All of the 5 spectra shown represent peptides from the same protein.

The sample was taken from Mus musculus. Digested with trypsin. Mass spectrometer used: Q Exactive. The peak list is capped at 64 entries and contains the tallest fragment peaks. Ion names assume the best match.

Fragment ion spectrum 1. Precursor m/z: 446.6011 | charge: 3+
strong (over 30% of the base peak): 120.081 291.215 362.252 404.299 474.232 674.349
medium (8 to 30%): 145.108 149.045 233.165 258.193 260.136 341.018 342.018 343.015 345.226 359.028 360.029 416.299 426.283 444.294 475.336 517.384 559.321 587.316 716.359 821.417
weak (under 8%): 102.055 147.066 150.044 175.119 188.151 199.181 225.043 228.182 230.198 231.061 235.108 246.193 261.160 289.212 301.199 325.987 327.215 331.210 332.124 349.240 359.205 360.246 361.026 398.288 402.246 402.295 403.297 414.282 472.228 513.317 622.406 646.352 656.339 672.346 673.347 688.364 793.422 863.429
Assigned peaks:
ion	m/z
y1	291.215
y2	404.299
y3	517.384
b1	258.193
b2	345.226
b3	444.294
b4	559.321
b5	674.349
b6	821.417
b2-18	327.215
b3-18	426.283
b5-18	656.339
a1	230.198
a3	416.299
a5	646.352
a6	793.422
internal N[+0.9840]D	231.061
internal FI-28	233.165
internal FI	261.160
immonium F	120.081
whole tag	145.108
Plausible peptides:
#1 [+144.1021]-ISVN[+0.9840]DFIIK[+144.1021] (near certain)

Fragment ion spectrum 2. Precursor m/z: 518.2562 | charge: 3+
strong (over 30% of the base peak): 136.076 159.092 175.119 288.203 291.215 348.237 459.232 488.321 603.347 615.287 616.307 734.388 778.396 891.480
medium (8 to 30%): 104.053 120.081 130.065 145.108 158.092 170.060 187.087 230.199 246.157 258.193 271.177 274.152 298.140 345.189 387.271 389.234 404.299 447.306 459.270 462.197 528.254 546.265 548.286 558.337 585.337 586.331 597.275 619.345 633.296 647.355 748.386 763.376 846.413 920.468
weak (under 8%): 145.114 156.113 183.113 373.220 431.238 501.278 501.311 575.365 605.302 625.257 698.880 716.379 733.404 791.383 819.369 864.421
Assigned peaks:
ion	m/z
y1	175.119
y2	288.203
y3	387.271
y4	488.321
y5	603.347
y6	734.388
y7	920.468
b1	274.152
b2	345.189
b3	459.232
b4	546.265
b5	633.296
b6	819.369
y1-17	158.092
y2-17	271.177
y5-18	585.337
y6-18	716.379
b4-18	528.254
b5-18	615.287
a1	246.157
a3	431.238
a5	605.302
a6	791.383
immonium M	104.053
immonium W	159.092
whole tag	145.108
Plausible peptides:
#1 [+144.1021]-EANSSWMDTVIR (near certain)

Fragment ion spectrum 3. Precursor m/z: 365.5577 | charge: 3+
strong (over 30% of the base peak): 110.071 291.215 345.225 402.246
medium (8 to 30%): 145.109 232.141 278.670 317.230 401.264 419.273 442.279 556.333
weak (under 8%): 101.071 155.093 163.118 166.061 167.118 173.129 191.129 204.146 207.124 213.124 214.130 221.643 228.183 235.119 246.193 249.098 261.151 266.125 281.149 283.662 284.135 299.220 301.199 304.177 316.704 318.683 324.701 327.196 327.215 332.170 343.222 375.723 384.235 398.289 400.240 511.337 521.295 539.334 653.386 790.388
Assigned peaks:
ion	m/z
y1	291.215
y2	419.273
y3	556.333
y3^2	278.670
y4	653.386
y4^2	327.196
y5^2	375.723
b1	232.141
b2	345.225
b3	442.279
b4	539.334
y2-18	401.264
y2-17	402.246
y4-17^2	318.683
b2-18	327.215
a1	204.146
a2	317.230
a4	511.337
internal PH-28	207.124
internal PH	235.119
internal HQ	266.125
internal PPH	332.170
immonium Q	101.071
immonium H	110.071
whole tag	145.109
Plausible peptides:
#1 [+144.1021]-SLPPHQK[+144.1021] (near certain)

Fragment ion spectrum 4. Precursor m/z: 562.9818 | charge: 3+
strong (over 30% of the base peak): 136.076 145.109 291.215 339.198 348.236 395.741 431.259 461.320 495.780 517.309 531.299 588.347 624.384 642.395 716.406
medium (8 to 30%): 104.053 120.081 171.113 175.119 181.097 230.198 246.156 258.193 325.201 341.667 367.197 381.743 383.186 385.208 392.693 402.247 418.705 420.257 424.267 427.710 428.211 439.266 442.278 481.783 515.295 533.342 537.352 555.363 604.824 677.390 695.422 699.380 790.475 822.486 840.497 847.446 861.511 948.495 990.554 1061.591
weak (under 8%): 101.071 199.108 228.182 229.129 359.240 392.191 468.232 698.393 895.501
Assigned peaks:
ion	m/z
y1	175.119
y2	246.156
y3	359.240
y5	517.309
y6	588.347
y7	716.406
y8	847.446
y9	948.495
b1	258.193
b3	442.278
b4	555.363
b5	642.395
b7	840.497
y2-17	229.129
y7-18	698.393
y7-17	699.380
b3-18	424.267
b4-18	537.352
b5-18	624.384
b7-18	822.486
a1	230.198
internal PSLS	385.208
immonium Q	101.071
immonium M	104.053
whole tag	145.109
Plausible peptides:
#1 [+144.1021]-LPSLSPTMQAGTIAR (near certain)

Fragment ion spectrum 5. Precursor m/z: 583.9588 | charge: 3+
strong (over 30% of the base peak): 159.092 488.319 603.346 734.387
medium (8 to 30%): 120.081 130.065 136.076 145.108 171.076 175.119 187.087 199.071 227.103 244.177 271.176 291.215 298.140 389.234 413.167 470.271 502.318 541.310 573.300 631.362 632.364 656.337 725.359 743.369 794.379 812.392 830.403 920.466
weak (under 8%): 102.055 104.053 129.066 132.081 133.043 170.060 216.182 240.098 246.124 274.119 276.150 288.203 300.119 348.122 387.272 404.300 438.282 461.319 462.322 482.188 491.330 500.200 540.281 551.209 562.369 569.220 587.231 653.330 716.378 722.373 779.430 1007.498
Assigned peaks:
ion	m/z
y1	175.119
y2	288.203
y3	387.272
y4	488.319
y5	603.346
y6	734.387
y7	920.466
y8	1007.498
b1	244.177
b3	470.271
b4	541.310
b5	656.337
b6	743.369
b7	830.403
y2-17	271.176
y6-18	716.378
b6-18	725.359
b7-18	812.392
a1	216.182
internal PE	227.103
internal SW-28	246.124
internal SW	274.119
internal PEA	298.140
internal MDT	348.122
internal PEAN[+0.9840]	413.167
internal PEAN[+0.9840]S	500.200
internal PEAN[+0.9840]SS	587.231
immonium E	102.055
immonium M	104.053
immonium W	159.092
whole tag	145.108
Plausible peptides:
#1 [+144.1021]-VPEAN[+0.9840]SSWMDTVIR (near certain)

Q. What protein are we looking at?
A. Dihydrolipoyllysine-residue acetyltransferase component of pyruvate dehydrogenase complex, mitochondrial (Dlat, Q8BMF4).

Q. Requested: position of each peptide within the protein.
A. SLPPHQK (86-92), LPSLSPTMQAGTIAR (95-109), ISVNDFIIK (469-477), VPEANSSWMDTVIR (486-499), EANSSWMDTVIR (488-499).

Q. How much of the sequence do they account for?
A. Coverage by residue: 45 of 642 (7%).